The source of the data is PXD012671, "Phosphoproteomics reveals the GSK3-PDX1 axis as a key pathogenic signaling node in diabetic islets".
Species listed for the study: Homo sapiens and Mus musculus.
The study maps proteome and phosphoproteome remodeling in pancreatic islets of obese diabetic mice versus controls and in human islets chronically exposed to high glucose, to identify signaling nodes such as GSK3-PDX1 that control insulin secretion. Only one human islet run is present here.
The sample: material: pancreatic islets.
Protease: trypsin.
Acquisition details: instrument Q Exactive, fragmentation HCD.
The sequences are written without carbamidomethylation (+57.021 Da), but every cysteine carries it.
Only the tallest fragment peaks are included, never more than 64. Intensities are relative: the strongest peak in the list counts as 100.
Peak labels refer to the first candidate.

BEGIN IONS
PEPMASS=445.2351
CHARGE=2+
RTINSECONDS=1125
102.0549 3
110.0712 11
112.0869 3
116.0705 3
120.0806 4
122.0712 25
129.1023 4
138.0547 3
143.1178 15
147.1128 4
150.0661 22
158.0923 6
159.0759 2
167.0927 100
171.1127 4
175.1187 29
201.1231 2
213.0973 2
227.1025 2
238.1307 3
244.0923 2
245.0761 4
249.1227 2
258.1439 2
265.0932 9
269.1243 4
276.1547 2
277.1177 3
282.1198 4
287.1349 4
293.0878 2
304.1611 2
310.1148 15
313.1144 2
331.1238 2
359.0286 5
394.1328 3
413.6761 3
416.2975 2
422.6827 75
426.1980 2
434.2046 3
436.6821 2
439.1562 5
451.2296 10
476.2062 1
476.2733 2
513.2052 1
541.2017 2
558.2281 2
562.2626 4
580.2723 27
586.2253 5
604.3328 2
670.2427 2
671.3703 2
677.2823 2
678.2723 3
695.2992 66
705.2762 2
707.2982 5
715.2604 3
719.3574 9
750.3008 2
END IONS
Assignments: {"102.0549": "imm E", "129.1023": "y1-H2O", "143.1178": "a2", "147.1128": "y1", "171.1127": "b2", "258.1439": "a3", "276.1547": "y2", "476.2733": "y4", "604.3328": "y5", "719.3574": "y6"}
Potential peptides: {"AVDQSIEK": "90%"}
Formula: C37H64N10O15; Bond coverage: 5 of 7; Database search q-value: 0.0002; Protein's organism: Homo sapiens; Order not shown by the fragments: A1-V2, S5-I6